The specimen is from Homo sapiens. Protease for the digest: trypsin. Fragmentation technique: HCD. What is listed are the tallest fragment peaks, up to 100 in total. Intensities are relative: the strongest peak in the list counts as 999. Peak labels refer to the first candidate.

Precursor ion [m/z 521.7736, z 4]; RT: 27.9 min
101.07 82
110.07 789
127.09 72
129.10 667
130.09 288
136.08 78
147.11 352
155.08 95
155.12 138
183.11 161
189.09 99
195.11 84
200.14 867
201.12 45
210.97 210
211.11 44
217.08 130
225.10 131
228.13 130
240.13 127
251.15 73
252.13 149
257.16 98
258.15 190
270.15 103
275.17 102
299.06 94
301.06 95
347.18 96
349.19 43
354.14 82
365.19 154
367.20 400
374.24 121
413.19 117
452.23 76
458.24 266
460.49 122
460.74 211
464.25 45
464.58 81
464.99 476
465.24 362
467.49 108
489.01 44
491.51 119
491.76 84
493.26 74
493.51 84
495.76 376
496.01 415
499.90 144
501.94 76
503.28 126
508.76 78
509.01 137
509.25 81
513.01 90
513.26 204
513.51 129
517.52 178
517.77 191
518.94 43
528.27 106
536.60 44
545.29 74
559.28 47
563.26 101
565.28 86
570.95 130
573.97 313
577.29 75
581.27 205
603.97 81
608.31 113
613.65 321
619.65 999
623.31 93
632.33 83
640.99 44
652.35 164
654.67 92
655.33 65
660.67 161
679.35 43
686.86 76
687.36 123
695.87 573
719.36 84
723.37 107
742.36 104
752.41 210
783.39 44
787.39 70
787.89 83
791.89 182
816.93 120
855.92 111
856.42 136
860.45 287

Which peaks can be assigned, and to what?
y1 = 147.11, y2 = 275.17, y3 = 374.24, y4 = 503.28, y5 = 632.33, y6 = 719.36, y11 2+ = 652.35, y12 2+ = 695.87, y12 3+ = 464.25, y13 2+ = 752.41, y13 3+ = 501.94, y14 2+ = 816.93, y15 2+ = 860.45, y15 3+ = 573.97, y16 3+ = 619.65, y16 4+ = 464.99, y17 4+ = 493.26, b2 = 228.13, b3 = 365.19, b4 = 452.23, b5 = 581.27, b15 2+ = 855.92, b15 3+ = 570.95, b16 3+ = 603.97, y1-H2O = 129.10, y1-NH3 = 130.09, y2-H2O = 257.16, y2-NH3 = 258.15, y12-H2O 2+ = 686.86, y12-NH3 2+ = 687.36, b2-NH3 = 211.11, b3-H2O = 347.18, b5-H2O = 563.26, a2 = 200.14, precursor-NH3 4+ = 517.52, int. IS-H2O = 183.11, int. SE-CO = 189.09, int. IS = 201.12, int. SE = 217.08, int. HS = 225.10, int. LH = 251.15, int. HSE = 354.14, imm. Q = 101.07, imm. H = 110.07, y16 4+ M+1 = 465.24, y17 4+ M+1 = 493.51, precursor-NH3 4+ M+1 = 517.77, b15 2+ M+1 = 856.42

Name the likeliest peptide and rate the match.
NLHSEISGKRDKSEEVQK
ID confidence: firm